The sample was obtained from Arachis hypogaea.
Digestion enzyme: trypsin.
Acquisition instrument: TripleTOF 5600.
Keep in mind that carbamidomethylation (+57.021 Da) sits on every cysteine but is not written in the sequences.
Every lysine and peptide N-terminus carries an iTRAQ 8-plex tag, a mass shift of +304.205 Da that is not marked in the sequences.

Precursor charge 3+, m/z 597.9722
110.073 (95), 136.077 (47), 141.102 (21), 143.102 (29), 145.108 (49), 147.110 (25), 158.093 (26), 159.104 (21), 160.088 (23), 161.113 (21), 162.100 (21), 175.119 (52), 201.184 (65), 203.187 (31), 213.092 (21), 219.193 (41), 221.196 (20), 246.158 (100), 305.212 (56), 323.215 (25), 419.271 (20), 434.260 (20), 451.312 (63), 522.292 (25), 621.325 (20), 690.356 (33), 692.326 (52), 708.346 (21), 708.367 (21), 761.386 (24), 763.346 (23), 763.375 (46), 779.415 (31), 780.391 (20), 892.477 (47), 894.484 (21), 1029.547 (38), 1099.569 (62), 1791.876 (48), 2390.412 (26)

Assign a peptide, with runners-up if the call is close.
NMASAIHAYAPDAR, confident

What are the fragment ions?
- 175.119: y1
- 246.158: y2
- 692.326: y6
- 763.375: y7
- 621.325: b3
- 708.367: b4
- 779.415: b5
- 892.477: b6
- 1029.547: b7
- 158.093: y1-17
- 690.356: b4-18
- 761.386: b5-18
- 522.292: a2
- 110.073: imm(H)
- 136.077: imm(Y)
- 305.212: cleaved tag

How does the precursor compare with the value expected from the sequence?
Expected m/z 597.9753; deviation -5.2 ppm.

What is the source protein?
Uncharacterized protein (Ahy_A07g034437, A0A445CBU8), residues 421 to 434 (other genes whose proteins hold it: 1).